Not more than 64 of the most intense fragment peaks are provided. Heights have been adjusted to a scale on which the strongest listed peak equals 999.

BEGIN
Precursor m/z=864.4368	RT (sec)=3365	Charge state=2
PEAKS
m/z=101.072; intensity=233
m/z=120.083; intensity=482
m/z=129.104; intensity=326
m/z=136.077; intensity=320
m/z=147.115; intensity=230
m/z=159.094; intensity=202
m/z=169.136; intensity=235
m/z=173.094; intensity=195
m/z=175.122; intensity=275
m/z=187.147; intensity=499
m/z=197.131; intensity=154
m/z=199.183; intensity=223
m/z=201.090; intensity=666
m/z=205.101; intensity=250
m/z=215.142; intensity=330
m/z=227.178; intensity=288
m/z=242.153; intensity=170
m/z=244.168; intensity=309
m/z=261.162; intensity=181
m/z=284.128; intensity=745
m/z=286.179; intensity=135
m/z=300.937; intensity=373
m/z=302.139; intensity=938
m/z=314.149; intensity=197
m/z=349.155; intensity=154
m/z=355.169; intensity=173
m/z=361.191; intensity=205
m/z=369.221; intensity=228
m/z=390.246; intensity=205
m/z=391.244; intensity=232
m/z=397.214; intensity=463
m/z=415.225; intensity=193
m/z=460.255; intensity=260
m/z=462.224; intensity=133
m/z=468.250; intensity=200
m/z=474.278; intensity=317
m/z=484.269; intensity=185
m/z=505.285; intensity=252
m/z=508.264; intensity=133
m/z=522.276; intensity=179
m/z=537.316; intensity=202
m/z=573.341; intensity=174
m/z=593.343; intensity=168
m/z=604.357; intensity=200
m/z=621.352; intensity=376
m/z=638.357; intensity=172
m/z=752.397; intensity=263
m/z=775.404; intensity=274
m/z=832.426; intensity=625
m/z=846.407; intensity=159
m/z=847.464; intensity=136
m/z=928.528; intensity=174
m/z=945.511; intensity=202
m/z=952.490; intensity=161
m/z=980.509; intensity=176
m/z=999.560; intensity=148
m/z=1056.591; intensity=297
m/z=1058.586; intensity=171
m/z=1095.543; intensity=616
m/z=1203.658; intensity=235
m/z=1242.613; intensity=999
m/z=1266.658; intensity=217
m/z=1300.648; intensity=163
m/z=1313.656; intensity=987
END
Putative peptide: AETIAFDDLNTFGSVK
Chance of being right: 99%
Next best: n/a
Chemical formula: C77H118N18O27; Theoretical neutral mass: 1726.8414 Da; Precursor mass error: +10.2 ppm; Share of listed intensity explained: 44%; Observed mass: 1726.859 Da; Residues the ladder does not order: A1-E2, D8-L9, G13-V15
Identified fragments: 120.08 immonium F | 129.10 y1-H2O | 147.12 y1 | 173.09 a2 | 201.09 b2 | 284.13 b3-H2O | 286.18 int TIA | 302.14 b3 | 390.25 y4 | 397.21 b4-H2O | 415.23 b4 | 468.25 b5-H2O | 537.32 y5 | 638.36 y6 | 752.40 y7 | 847.46 y8-H2O | 980.51 y9 | 1095.54 y10 | 1242.61 y11 | 1313.66 y12

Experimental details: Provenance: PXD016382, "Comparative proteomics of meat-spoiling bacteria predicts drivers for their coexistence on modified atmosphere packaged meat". Sample conditions: material: bacterial cells; medium: meat simulation medium; time: exponential growth phase. The protein sample was treated with trypsin for digestion. MS instrument: Q Exactive HF-X | fragmentation: HCD.